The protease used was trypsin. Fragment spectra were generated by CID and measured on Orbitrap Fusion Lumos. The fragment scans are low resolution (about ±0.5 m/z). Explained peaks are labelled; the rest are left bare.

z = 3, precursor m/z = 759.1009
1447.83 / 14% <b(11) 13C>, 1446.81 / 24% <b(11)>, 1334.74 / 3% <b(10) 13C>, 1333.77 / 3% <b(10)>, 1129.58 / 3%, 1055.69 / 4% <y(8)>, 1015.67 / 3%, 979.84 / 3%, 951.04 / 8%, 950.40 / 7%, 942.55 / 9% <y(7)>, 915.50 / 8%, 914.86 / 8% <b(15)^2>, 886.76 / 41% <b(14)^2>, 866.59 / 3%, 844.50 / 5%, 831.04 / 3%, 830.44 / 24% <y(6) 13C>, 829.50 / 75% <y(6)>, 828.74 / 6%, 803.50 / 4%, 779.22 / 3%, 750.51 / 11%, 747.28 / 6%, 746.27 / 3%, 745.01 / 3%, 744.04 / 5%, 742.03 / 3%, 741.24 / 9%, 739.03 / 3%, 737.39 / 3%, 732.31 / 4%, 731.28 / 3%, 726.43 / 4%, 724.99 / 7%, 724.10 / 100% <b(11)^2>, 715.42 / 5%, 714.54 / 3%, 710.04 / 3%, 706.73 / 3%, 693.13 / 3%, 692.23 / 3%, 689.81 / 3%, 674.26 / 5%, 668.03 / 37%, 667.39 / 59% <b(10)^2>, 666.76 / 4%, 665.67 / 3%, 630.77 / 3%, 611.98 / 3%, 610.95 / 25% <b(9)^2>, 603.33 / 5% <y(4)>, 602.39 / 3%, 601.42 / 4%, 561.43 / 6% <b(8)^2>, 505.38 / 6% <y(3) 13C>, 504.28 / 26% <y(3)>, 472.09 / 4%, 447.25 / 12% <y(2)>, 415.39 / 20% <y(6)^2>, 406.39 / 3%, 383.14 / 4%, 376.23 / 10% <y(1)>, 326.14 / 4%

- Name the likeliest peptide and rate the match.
  (tmt)-YVVTDGQEVLLPEVGAK(tmt)
ID confidence: 99%

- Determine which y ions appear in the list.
  y1, y2, y3, y4, y6, y7 and y8.

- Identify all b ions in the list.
  b8, b9, b10, b11, b14 and b15.